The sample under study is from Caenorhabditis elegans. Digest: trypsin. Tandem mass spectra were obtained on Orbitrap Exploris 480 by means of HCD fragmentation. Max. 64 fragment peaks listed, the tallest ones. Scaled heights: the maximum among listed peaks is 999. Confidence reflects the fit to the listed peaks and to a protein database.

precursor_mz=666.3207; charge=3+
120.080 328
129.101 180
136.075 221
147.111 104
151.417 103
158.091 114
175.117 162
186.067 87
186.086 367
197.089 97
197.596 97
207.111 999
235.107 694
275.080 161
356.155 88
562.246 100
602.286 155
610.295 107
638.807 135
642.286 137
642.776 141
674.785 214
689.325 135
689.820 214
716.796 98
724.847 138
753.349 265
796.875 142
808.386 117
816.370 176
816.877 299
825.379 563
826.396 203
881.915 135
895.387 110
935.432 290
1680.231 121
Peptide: SFLGSGATNNLSTH[Carbamidomethyl]GSSFR
Certainty: 25%
Ion assignments:
120.080 328 imm(F)
129.101 180 ?
136.075 221 ?
147.111 104 ?
151.417 103 ?
158.091 114 y1-NH3
175.117 162 y1
186.067 87 ?
186.086 367 ?
197.089 97 ?
197.596 97 ?
207.111 999 a2
235.107 694 b2
275.080 161 ?
356.155 88 ?
562.246 100 ?
602.286 155 b7-H2O
610.295 107 ?
638.807 135 y11++
642.286 137 ?
642.776 141 ?
674.785 214 ?
689.325 135 y12++
689.820 214 y12++ iso1
716.796 98 ?
724.847 138 y13++
753.349 265 y14++
796.875 142 y15++
808.386 117 ?
816.370 176 y16-H2O++
816.877 299 y16-NH3++
825.379 563 y16++
826.396 203 ?
881.915 135 y17++
895.387 110 ?
935.432 290 y8
1680.231 121 ?